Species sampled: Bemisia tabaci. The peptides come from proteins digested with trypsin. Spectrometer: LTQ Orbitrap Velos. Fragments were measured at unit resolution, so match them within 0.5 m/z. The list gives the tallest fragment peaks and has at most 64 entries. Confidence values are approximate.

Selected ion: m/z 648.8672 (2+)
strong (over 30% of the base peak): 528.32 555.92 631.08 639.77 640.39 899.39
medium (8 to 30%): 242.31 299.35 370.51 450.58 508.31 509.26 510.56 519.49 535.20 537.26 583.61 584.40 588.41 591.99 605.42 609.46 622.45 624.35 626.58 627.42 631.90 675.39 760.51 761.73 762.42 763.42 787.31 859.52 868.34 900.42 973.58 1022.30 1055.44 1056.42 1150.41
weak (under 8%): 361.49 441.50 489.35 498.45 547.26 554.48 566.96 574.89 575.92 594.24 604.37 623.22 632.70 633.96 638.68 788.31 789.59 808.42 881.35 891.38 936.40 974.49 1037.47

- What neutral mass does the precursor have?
  M = (m/z − 1.00728) × 2 = 1295.720 Da.

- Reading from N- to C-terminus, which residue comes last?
  Residue: lysine (K).

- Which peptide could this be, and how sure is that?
  LQGVHSSVQTLK, probability 99%

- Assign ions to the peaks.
  489.35 y4, 519.49 b10²⁺ or y10-H2O²⁺, 528.32 y10²⁺, 535.20 b5, 588.41 y5, 594.24 a6, 604.37 b6-H2O, 639.77 parent-H2O²⁺, 675.39 y6, 762.42 y7, 763.42 y7+i, 808.42 b8, 881.35 y8-H2O, 899.39 y8, 900.42 y8+i, 936.40 b9, 1055.44 y10, 1056.42 y10+i, 1150.41 b11

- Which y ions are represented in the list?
  y4, y5, y6, y7, y8 and y10.

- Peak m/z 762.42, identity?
  The ion at m/z 762.42 is y7, corresponding to the last 7 residues (SSVQTLK), charge 1+.